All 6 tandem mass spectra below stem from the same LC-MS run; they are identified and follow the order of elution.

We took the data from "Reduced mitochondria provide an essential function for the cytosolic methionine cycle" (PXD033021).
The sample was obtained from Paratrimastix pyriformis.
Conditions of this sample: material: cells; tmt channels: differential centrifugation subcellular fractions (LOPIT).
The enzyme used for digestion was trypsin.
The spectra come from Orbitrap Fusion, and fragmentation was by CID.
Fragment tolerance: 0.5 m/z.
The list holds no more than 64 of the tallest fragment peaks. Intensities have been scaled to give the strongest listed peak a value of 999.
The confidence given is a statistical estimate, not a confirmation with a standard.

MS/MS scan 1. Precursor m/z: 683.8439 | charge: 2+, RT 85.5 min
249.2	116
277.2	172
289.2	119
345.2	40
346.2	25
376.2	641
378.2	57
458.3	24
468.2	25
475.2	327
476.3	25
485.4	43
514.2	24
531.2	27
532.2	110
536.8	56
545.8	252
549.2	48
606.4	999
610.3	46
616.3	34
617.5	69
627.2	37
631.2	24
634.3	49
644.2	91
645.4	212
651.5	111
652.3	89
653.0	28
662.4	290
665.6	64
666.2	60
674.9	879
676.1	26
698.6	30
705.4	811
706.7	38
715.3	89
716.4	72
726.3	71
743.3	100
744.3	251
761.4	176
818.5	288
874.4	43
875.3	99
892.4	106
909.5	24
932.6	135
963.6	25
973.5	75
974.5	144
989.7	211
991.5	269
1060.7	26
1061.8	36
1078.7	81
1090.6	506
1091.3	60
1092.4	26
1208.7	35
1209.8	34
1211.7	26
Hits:
#1 FETGNLVMVSGGR, probability 0.99
Chemical formula: C58H95N17O19S | Monoisotopic mass: 1365.6711 Da
Explained peaks:
249.2	116	a2
277.2	172	b2
289.2	119	y3
345.2	40	none
346.2	25	none
376.2	641	y4
378.2	57	b3
458.3	24	none
468.2	25	none
475.2	327	y5
476.3	25	y5 M+1
485.4	43	none
514.2	24	none
531.2	27	none
532.2	110	b5-NH3
536.8	56	none
545.8	252	y11^2
549.2	48	b5
606.4	999	y6
610.3	46	none
616.3	34	none
617.5	69	none
627.2	37	none
631.2	24	none
634.3	49	none
644.2	91	none
645.4	212	b6-NH3
651.5	111	none
652.3	89	none
653.0	28	none
662.4	290	b6
665.6	64	none
666.2	60	none
674.9	879	precursor-H2O^2
676.1	26	none
698.6	30	none
705.4	811	y7
706.7	38	none
715.3	89	none
716.4	72	none
726.3	71	none
743.3	100	none
744.3	251	none
761.4	176	b7
818.5	288	y8
874.4	43	b8-H2O
875.3	99	none
892.4	106	b8
909.5	24	none
932.6	135	y9
963.6	25	a9
973.5	75	b9-H2O
974.5	144	b9-NH3
989.7	211	y10
991.5	269	b9
1060.7	26	b10-H2O
1061.8	36	none
1078.7	81	none
1090.6	506	y11
1091.3	60	none
1092.4	26	none
1208.7	35	none
1209.8	34	none
1211.7	26	none

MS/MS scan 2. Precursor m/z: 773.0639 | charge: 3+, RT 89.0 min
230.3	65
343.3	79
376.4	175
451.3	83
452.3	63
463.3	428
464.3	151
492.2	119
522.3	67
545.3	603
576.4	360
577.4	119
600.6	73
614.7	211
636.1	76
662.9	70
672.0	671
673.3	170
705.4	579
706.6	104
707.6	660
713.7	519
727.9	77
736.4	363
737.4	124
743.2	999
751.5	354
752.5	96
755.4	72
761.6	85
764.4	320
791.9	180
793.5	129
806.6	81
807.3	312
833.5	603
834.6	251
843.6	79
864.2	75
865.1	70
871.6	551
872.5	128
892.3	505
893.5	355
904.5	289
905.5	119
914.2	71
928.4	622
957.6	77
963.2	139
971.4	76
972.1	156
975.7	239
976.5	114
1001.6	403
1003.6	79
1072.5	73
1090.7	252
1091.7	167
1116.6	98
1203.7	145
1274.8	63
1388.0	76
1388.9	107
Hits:
#1 [TMT6plex]-FDEN[Deamidated]GVPTHDAAGAELSK[TMT6plex], probability 0.95
Chemical formula: C95[13C]8H159N23[15N]2O35 | Monoisotopic mass: 2316.1640 Da
Explained peaks:
230.3	65	none
343.3	79	none
376.4	175	y1
451.3	83	none
452.3	63	none
463.3	428	y2
464.3	151	none
492.2	119	b2
522.3	67	none
545.3	603	none
576.4	360	y3
577.4	119	y3 M+1
600.6	73	none
614.7	211	y10^2 or b9^2
636.1	76	none
662.9	70	b10-H2O^2
672.0	671	b10^2
673.3	170	none
705.4	579	y4
706.6	104	none
707.6	660	b11^2
713.7	519	y12^2
727.9	77	none
736.4	363	b4
737.4	124	b4 M+1
743.2	999	b12^2
751.5	354	none
752.5	96	none
755.4	72	none
761.6	85	none
764.4	320	none
791.9	180	y14^2
793.5	129	b5
806.6	81	none
807.3	312	b14^2
833.5	603	y6
834.6	251	y6 M+1
843.6	79	none
864.2	75	none
865.1	70	none
871.6	551	b15^2
872.5	128	none
892.3	505	b6
893.5	355	b6 M+1
904.5	289	y7
905.5	119	y7 M+1
914.2	71	none
928.4	622	b16^2
957.6	77	y8-H2O
963.2	139	none
971.4	76	none
972.1	156	none
975.7	239	y8
976.5	114	y8 M+1
1001.6	403	none
1003.6	79	none
1072.5	73	none
1090.7	252	y9 or b8
1091.7	167	none
1116.6	98	none
1203.7	145	none
1274.8	63	none
1388.0	76	none
1388.9	107	none

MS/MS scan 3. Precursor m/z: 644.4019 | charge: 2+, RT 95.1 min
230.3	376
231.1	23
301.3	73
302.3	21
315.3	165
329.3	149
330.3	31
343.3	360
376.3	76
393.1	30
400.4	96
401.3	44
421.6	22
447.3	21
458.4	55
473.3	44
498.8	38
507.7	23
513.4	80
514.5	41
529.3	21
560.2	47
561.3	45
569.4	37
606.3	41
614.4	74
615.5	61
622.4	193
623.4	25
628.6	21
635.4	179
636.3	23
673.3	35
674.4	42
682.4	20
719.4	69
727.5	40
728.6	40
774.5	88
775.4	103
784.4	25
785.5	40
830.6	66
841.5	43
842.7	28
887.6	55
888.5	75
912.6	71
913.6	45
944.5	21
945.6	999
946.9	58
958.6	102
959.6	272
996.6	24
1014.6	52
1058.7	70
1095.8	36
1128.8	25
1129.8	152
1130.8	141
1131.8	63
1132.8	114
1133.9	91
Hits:
#1 [TMT6plex]-VALTLGGATVR selected as M+1, probability 0.90
Chemical formula: C54[13C]4H104N15[15N]O16 | Monoisotopic mass: 1285.7921 Da
Explained peaks:
230.3	376	none
231.1	23	none
301.3	73	a1
302.3	21	none
315.3	165	none
329.3	149	b1
330.3	31	none
343.3	360	none
376.3	76	none
393.1	30	none
400.4	96	b2
401.3	44	none
421.6	22	none
447.3	21	none
458.4	55	none
473.3	44	none
498.8	38	none
507.7	23	none
513.4	80	b3
514.5	41	none
529.3	21	none
560.2	47	none
561.3	45	none
569.4	37	none
606.3	41	none
614.4	74	b4
615.5	61	none
622.4	193	none
623.4	25	none
628.6	21	none
635.4	179	none
636.3	23	none
673.3	35	none
674.4	42	none
682.4	20	none
719.4	69	none
727.5	40	b5
728.6	40	none
774.5	88	y8
775.4	103	none
784.4	25	none
785.5	40	none
830.6	66	none
841.5	43	b7
842.7	28	b7 M+1
887.6	55	y9
888.5	75	none
912.6	71	b8
913.6	45	b8 M+1
944.5	21	none
945.6	999	none
946.9	58	none
958.6	102	y10
959.6	272	none
996.6	24	none
1014.6	52	none
1058.7	70	none
1095.8	36	none
1128.8	25	none
1129.8	152	none
1130.8	141	none
1131.8	63	none
1132.8	114	none
1133.9	91	none

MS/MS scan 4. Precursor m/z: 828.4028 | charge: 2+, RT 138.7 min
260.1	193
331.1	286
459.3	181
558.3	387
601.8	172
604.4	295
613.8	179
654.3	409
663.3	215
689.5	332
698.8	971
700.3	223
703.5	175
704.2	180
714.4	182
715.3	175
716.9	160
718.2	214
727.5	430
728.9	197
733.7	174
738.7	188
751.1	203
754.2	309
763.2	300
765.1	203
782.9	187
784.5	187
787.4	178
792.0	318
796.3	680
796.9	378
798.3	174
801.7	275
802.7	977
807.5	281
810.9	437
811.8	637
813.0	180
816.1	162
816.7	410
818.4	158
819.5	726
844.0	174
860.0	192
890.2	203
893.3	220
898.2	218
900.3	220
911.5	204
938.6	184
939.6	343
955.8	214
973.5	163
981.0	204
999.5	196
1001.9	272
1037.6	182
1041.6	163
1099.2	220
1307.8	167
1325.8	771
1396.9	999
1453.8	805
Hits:
#1 [TMT6plex]-SAAVMGFDMSVAGPS, probability 0.99
Chemical formula: C68[13C]4H115N16[15N]O23S2 | Monoisotopic mass: 1654.7898 Da | Termini: one end was not made by the enzyme
Explained peaks:
260.1	193	y3
331.1	286	y4
459.3	181	b3
558.3	387	b4
601.8	172	none
604.4	295	none
613.8	179	none
654.3	409	none
663.3	215	none
689.5	332	b5
698.8	971	none
700.3	223	none
703.5	175	none
704.2	180	none
714.4	182	none
715.3	175	none
716.9	160	none
718.2	214	none
727.5	430	none
728.9	197	none
733.7	174	none
738.7	188	none
751.1	203	none
754.2	309	none
763.2	300	y8
765.1	203	none
782.9	187	none
784.5	187	none
787.4	178	none
792.0	318	none
796.3	680	none
796.9	378	none
798.3	174	none
801.7	275	none
802.7	977	none
807.5	281	none
810.9	437	none
811.8	637	none
813.0	180	none
816.1	162	none
816.7	410	none
818.4	158	none
819.5	726	precursor-H2O^2
844.0	174	none
860.0	192	none
890.2	203	none
893.3	220	none
898.2	218	none
900.3	220	none
911.5	204	none
938.6	184	none
939.6	343	none
955.8	214	none
973.5	163	none
981.0	204	none
999.5	196	none
1001.9	272	none
1037.6	182	none
1041.6	163	none
1099.2	220	none
1307.8	167	b11-H2O
1325.8	771	b11
1396.9	999	b12
1453.8	805	b13

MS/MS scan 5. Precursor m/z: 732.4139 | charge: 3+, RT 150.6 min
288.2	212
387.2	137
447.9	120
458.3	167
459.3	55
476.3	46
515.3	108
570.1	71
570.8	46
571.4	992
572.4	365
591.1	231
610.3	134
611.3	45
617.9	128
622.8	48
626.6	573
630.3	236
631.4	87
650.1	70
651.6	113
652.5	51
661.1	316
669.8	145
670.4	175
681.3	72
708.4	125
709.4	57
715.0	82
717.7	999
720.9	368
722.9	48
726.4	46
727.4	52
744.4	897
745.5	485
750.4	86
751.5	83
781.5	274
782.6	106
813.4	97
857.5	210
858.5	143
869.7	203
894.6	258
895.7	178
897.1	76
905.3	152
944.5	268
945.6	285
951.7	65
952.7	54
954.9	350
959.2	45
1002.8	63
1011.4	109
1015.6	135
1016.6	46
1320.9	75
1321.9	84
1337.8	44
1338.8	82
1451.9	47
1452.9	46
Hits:
#1 [TMT6plex]-DLIPLLGNDASINN[Deamidated]GAVLR, probability 0.95
Chemical formula: C93[13C]4H164N25[15N]O31 | Monoisotopic mass: 2194.2160 Da
Explained peaks:
288.2	212	y2
387.2	137	y3
447.9	120	b6^2
458.3	167	y4 or b2
459.3	55	none
476.3	46	b7^2
515.3	108	y5
570.1	71	none
570.8	46	none
571.4	992	b3
572.4	365	b3 M+1
591.1	231	b9^2
610.3	134	none
611.3	45	none
617.9	128	none
622.8	48	y12^2
626.6	573	b10^2
630.3	236	y6
631.4	87	y6 M+1
650.1	70	none
651.6	113	y13^2
652.5	51	none
661.1	316	b11-H2O^2
669.8	145	b11^2
670.4	175	none
681.3	72	none
708.4	125	y14^2
709.4	57	none
715.0	82	none
717.7	999	b12-H2O^2
720.9	368	none
722.9	48	none
726.4	46	none
727.4	52	y7-NH3
744.4	897	y7
745.5	485	y7 M+1
750.4	86	none
751.5	83	none
781.5	274	b5
782.6	106	b5 M+1
813.4	97	y16^2
857.5	210	y8
858.5	143	y8 M+1
869.7	203	y17^2 or b15^2
894.6	258	b6
895.7	178	b6 M+1
897.1	76	none
905.3	152	b16^2
944.5	268	y9
945.6	285	b17-H2O^2
951.7	65	b7
952.7	54	none
954.9	350	b17^2
959.2	45	none
1002.8	63	none
1011.4	109	b18^2
1015.6	135	y10
1016.6	46	y10 M+1
1320.9	75	none
1321.9	84	none
1337.8	44	none
1338.8	82	b11
1451.9	47	b12
1452.9	46	b12 M+1

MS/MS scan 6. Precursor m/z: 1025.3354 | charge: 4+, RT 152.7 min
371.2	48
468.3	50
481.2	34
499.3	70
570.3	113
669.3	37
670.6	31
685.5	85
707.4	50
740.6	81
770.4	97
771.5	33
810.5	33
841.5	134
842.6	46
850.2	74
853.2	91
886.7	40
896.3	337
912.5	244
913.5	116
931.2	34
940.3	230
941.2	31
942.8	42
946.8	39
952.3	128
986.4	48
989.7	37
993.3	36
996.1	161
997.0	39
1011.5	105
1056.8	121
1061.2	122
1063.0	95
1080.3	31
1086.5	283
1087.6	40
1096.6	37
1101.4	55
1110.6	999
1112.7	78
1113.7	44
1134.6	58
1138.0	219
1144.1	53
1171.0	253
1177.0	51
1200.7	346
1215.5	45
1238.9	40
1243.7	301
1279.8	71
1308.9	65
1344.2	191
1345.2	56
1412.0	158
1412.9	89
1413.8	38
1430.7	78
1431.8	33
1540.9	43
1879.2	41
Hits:
#1 [TMT6plex]-VTLAAPLETLPLHLAGGHVVPLQEPAMTVAATVAQPVR selected as M+1, probability 0.95
Chemical formula: C183[13C]4H311N48[15N]O51S | Monoisotopic mass: 4096.3074 Da
Explained peaks:
371.2	48	y3
468.3	50	none
481.2	34	none
499.3	70	y4
570.3	113	y5
669.3	37	y6
670.6	31	none
685.5	85	b5
707.4	50	none
740.6	81	b20^3
770.4	97	y7
771.5	33	y7 M+1
810.5	33	none
841.5	134	y8
842.6	46	y8 M+1
850.2	74	b14^2
853.2	91	b23^3
886.7	40	none
896.3	337	b24^3
912.5	244	y9
913.5	116	y9 M+1
931.2	34	none
940.3	230	y18^2
941.2	31	none
942.8	42	none
946.8	39	none
952.3	128	b26^3
986.4	48	none
989.7	37	y19^2
993.3	36	none
996.1	161	b27^3
997.0	39	none
1011.5	105	y10 or b18^2
1056.8	121	none
1061.2	122	none
1063.0	95	none
1080.3	31	none
1086.5	283	b30^3
1087.6	40	none
1096.6	37	none
1101.4	55	none
1110.6	999	b20^2
1112.7	78	y11
1113.7	44	y11 M+1
1134.6	58	none
1138.0	219	none
1144.1	53	none
1171.0	253	none
1177.0	51	none
1200.7	346	none
1215.5	45	none
1238.9	40	b10
1243.7	301	y12
1279.8	71	none
1308.9	65	none
1344.2	191	b24^2
1345.2	56	none
1412.0	158	y14
1412.9	89	y14 M+1
1413.8	38	none
1430.7	78	none
1431.8	33	none
1540.9	43	y15
1879.2	41	none